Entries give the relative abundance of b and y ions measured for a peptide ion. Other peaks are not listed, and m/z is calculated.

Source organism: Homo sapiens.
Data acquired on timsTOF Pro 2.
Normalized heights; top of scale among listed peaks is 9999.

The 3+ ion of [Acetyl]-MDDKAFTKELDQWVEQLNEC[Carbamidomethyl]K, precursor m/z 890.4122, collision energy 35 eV
436.186 : 5673 (y3)
550.229 : 7758 (y4)
554.753 : 8954 (b9++)
603.244 : 4328 (b5)
663.313 : 9999 (y5)
668.808 : 7240 (b11++)
791.372 : 5449 (y6)
825.877 : 6791 (b13++)
851.360 : 6196 (b7)
875.411 : 4477 (b14++)
920.414 : 6044 (y7)
1019.483 : 9106 (y8)
1033.996 : 7983 (y16++)
1060.504 : 5000 (b17++)
1069.515 : 5595 (y17++)
1117.525 : 5820 (b18++)
1182.047 : 7685 (b19++)
1205.562 : 4253 (y9)
1262.062 : 4477 (b20++)
1336.609 : 5224 (b11)

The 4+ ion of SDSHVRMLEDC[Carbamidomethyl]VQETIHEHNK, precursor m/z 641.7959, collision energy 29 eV
332.662 : 9701 (y5++)
407.187 : 5478 (b7++)
439.728 : 6904 (y7++)
528.251 : 9999 (b9++)
585.764 : 3154 (b10++)
664.316 : 5180 (y5)
755.341 : 2976 (y12++)
777.400 : 3215 (y6)
813.367 : 5180 (b7)
1007.490 : 5117 (y8)

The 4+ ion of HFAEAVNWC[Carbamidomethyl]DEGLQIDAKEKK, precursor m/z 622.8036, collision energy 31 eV
275.208 : 1520 (y2)
285.135 : 926 (b2)
328.164 : 285 (b6++)
385.185 : 2898 (b7++)
404.250 : 1116 (y3)
480.280 : 2588 (y8++)
485.214 : 2328 (b4)
532.345 : 2494 (y4)
536.822 : 855 (y9++)
556.251 : 9999 (b5)
565.332 : 2636 (y10++)
603.382 : 546 (y5)
629.854 : 1567 (y11++)
655.320 : 4775 (b6)
680.275 : 1924 (b11++)
687.367 : 3728 (y12++)
718.409 : 2114 (y6)
767.383 : 4062 (y13++)
769.363 : 2470 (b7)
831.493 : 641 (y7)
860.422 : 3706 (y14++)
917.444 : 2922 (y15++)
955.442 : 2137 (b8)
959.552 : 2636 (y8)
1072.636 : 1900 (y9)
1102.536 : 1426 (y19++)
1115.473 : 1449 (b9)
1129.658 : 1283 (y10)
1258.700 : 1045 (y11)
1373.727 : 1235 (y12)

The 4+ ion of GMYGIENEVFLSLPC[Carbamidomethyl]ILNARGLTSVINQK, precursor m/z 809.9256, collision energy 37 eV
275.171 : 760 (y2)
352.133 : 1059 (b3)
389.214 : 1902 (y3)
409.154 : 969 (b4)
502.298 : 925 (y4)
522.238 : 1022 (b5)
601.367 : 589 (y5)
650.870 : 1156 (y12++)
651.281 : 1327 (b6)
688.399 : 671 (y6)
707.412 : 1924 (y13++)
763.954 : 1260 (y14++)
765.324 : 619 (b7)
789.446 : 537 (y7)
843.970 : 1022 (y15++)
892.496 : 9999 (y16++)
894.366 : 67 (b8)
949.038 : 1379 (y17++)
959.552 : 283 (y9)
992.554 : 3027 (y18++)
993.435 : 1551 (b9)
1049.096 : 731 (y19++)
1115.653 : 179 (y10)
1122.630 : 2394 (y20++)
1140.503 : 1312 (b10)
1172.164 : 171 (y21++)
1236.686 : 656 (y22++)
1253.587 : 552 (b11)
1340.619 : 537 (b12)
1453.703 : 67 (b13)